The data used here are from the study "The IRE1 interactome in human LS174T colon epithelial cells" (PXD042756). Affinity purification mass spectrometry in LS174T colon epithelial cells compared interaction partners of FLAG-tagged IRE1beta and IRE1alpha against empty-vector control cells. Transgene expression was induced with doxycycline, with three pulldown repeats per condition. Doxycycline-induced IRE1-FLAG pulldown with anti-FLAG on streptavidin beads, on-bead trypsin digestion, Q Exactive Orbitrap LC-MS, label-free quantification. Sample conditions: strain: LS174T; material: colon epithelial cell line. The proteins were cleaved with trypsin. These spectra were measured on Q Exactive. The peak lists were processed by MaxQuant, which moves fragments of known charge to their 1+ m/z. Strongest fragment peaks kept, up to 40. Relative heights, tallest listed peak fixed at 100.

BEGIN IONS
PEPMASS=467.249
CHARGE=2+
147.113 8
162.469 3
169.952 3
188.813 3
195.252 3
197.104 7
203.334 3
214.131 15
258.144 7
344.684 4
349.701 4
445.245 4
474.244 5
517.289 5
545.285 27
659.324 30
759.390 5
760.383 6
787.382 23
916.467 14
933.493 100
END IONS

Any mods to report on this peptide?
No, there is none to report.

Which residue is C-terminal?
It is lysine (K).

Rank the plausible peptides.
GRPYANQK (confidence 99%)

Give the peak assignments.
y1+ = 147.113, b2-NH3+ = 197.104, b2+ = 214.131, y2-NH3+ = 258.144, b4+ = 474.244, a5+ = 517.289, b5+ = 545.285, b6+ = 659.324, a7+ = 759.390, b7+ = 787.382, prec+ = 933.493

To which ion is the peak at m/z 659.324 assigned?
The m/z 659.324 peak is b6+, meaning the first 6 residues (GRPYAN), charge 1+.

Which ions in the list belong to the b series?
b2, b4, b5, b6 and b7.

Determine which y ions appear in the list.
y1.